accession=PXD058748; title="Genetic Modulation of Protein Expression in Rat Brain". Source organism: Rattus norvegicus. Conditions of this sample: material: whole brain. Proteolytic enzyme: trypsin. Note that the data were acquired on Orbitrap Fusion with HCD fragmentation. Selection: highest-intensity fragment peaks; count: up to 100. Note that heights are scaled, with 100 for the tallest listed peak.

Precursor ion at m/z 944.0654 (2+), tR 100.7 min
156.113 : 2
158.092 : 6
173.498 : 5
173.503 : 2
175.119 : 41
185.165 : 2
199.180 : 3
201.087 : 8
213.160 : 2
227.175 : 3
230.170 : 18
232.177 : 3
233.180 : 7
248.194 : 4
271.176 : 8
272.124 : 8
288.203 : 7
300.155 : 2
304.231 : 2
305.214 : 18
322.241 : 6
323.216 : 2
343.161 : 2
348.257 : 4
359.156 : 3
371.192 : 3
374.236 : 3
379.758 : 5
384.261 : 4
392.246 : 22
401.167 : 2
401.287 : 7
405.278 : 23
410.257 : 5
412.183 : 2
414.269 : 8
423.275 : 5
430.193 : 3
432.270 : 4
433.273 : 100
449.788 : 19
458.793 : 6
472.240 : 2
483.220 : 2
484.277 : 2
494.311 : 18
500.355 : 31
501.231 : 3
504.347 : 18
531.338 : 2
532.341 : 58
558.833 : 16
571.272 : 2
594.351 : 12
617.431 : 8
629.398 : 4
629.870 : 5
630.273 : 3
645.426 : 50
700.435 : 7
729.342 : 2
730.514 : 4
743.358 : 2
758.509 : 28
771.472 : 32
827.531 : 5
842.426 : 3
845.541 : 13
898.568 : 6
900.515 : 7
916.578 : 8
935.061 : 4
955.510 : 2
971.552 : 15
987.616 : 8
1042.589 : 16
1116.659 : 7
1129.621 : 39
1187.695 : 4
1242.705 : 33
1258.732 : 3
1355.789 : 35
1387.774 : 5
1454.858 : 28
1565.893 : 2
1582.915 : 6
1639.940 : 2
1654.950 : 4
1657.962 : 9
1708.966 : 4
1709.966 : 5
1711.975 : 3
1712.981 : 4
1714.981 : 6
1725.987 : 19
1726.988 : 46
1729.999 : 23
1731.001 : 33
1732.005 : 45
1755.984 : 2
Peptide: [TMTpro]-QVLLSAAEAAEVILR, very high
Mods: a TMTpro tag on the N-terminus
Formula: C78[13C]7H148N20[15N]2O25
Monoisotopic mass: 1886.1162 Da
Mass error: +0.0 ppm
Share of listed intensity explained: 64%
Bond coverage: 14 of 14
Order not shown by the fragments: none
Fragment assignments: y1 175.119; y2 288.203; y3 401.287; y4 500.355; y5 629.398; y6 700.435; y7 771.472; y8 900.515; y9 971.552; y10 1042.589; y11 1129.621; y12 1242.705; y13 1355.789; y14 1454.858; b1 433.273; b2 532.341; b3 645.426; b4 758.509; b5 845.541; b6 916.578; b7 987.616; b8 1116.659; b9 1187.695; b10 1258.732; b11 1387.774; y1-NH3 158.092; y2-NH3 271.176; y3-NH3 384.261; b5-H2O 827.531; b6-H2O 898.568; b13-NH3 1582.915; a1 405.278; a2 504.347; a3 617.431; a4 730.514; precursor-H2O++ 935.061; internal VL-CO 185.165; internal LL-CO 199.180; internal AE 201.087; internal VL 213.160; internal LL 227.175; internal AAE 272.124; internal AEV 300.155; internal AAEA 343.161; internal SAAE 359.156; internal AAEV 371.192; internal EAAE 401.167; cleaved tag 305.214